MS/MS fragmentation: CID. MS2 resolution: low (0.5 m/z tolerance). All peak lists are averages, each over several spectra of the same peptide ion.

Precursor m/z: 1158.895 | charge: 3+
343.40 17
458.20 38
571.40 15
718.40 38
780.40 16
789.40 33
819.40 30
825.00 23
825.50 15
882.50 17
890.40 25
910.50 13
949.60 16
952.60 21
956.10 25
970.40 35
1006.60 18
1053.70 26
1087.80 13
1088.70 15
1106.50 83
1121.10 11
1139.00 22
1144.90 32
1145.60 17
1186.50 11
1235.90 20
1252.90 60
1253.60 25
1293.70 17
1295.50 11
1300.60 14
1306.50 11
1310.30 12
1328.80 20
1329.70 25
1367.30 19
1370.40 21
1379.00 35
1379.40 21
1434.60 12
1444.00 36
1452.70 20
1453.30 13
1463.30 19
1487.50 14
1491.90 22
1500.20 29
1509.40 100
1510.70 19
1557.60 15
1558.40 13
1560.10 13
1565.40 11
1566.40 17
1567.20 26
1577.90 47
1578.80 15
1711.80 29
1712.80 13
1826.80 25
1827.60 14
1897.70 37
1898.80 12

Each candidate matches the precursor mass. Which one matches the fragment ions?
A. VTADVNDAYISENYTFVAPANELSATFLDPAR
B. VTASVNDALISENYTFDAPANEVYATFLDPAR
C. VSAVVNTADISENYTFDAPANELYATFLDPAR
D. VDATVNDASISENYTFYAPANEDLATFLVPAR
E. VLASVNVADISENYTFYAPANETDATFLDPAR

VSAVVNTADISENYTFDAPANELYATFLDPAR (C). Matches among the b and y ions: 7 for A, 10 for B, 28 for C, 1 for D and 11 for E.

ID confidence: 0.99
Identified fragments: y4 458.20, y5 571.40, y6 718.40, y14(2+) 789.40, y7 819.40, y15(2+) 825.00, y16(2+) 882.50, y8 890.40, b18(2+) 949.60, y17(2+) 956.10, b10 970.40, y18(2+) 1006.60, y19(2+) 1087.80, y20(2+) 1144.90, b12 1186.50, y22(2+) 1252.90, y11 1295.50, b13 1300.60, b25(2+) 1328.80, y24(2+) 1367.30, b26(2+) 1379.00, b27(2+) 1452.70, y26(2+) 1453.30, b28-H2O(2+) 1500.20, b28(2+) 1509.40, y27(2+) 1510.70, y28(2+) 1560.10, b29(2+) 1567.20, y14 1577.90, y14 iso1 1578.80, b16 1711.80, b16 iso1 1712.80, b17 1826.80, b18 1897.70, b18 iso1 1898.80